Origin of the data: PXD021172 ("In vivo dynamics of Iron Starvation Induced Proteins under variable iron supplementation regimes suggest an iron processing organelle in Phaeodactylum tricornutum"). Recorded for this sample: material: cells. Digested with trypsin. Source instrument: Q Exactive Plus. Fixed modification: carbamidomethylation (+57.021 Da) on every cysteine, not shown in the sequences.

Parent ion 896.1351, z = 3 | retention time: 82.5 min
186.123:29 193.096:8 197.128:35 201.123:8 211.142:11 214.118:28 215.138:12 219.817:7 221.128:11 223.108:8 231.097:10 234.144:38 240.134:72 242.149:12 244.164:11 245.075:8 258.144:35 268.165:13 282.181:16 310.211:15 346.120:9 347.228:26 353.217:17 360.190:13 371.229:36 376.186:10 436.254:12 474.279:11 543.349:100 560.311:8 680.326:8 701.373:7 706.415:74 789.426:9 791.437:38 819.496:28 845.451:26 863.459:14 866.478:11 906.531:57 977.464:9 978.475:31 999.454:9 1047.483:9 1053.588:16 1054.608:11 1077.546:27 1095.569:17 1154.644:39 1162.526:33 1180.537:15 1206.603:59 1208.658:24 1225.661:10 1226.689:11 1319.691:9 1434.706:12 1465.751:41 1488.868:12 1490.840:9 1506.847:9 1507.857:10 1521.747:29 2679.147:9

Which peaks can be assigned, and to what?
- 543.349: y5
- 706.415: y6
- 240.134: b3-18
- 1206.603: y22-17(2+)
- 906.531: y8
- 1154.644: y10
- 234.144: y2
- 371.229: b4
- 258.144: b3
- 197.128: int. PV
- 1162.526: b11-18
- 819.496: y7
- 347.228: y3
- 845.451: y16-17(2+)
- 1208.658: y11-17
- 353.217: b4-18
- 1053.588: y9
- 282.181: int. PAL
- 310.211: int. PVI
- 1180.537: b11
- 360.190: int. YPV
- 215.138: y4-17(2+)
- 231.097: int. TE
- 1507.857: y14 isotope
- 1506.847: y14
- 201.123: int. SI
- 245.075: int. DE

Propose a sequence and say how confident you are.
GSILYTETDEAPALATFSLYPVISK [0.99]

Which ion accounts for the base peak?
The peak at m/z 543.349 belongs to y5, i.e. the last 5 residues (PVISK), charge 1+.

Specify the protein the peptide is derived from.
Uncharacterized protein (PTTT1_LOCUS53239, A0A8J9XD59), residues 74 to 98.

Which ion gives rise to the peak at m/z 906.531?
Peak at m/z 906.531, assigned y8: the last 8 residues (SLYPVISK), charge 1+.